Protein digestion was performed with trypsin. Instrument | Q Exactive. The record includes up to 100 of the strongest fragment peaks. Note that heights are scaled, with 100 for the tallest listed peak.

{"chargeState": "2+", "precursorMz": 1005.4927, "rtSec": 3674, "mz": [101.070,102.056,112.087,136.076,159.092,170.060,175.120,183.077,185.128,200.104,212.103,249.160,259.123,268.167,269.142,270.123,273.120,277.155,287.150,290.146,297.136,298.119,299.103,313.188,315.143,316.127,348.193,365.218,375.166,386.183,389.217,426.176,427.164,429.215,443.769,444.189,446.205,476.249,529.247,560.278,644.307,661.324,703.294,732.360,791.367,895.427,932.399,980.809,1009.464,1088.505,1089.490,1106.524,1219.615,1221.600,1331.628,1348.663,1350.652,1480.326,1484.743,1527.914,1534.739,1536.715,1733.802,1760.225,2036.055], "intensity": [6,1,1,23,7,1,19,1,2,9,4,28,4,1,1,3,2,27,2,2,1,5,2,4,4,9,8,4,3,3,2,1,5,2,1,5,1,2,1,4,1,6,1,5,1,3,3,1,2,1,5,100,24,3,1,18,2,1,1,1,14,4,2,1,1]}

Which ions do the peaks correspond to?
immonium Q 101.070, immonium E 102.056, immonium R-NH3 112.087, immonium Y 136.076, immonium W 159.092, y1 175.120, internal LA 185.128, internal AQ 200.104, internal PN 212.103, a2 249.160, y2-NH3 273.120, b2 277.155, internal QW-CO 287.150, y2 290.146, internal WE-H2O 298.119, internal LAQ 313.188, internal QW 315.143, internal WE 316.127, b3 348.193, internal PNY 375.166, internal AQW 386.183, y3 389.217, internal QWE-H2O 426.176, internal WEL 429.215, internal QWE 444.189, internal PNYA 446.205, b4 476.249, y5 560.278, b5-H2O 644.307, y6 661.324, y7 732.360, b6 791.367, y8 895.427, y9 1009.464, y10-H2O 1088.505, y10-NH3 1089.490, y10 1106.524, y11 1219.615, b11-H2O 1331.628, y12 1348.663, y13 1534.739, y15 1733.802

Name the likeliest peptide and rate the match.
1. YLAQWELPNYATGNVDR (confidence 0.99)

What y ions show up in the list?
y1, y2, y3, y5, y6, y7, y8, y9, y10, y11, y12, y13 and y15.

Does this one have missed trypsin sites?
Missed sites: 0.

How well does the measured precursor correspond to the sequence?
With a calculated m/z of 1005.4894, the error comes to +3.3 ppm.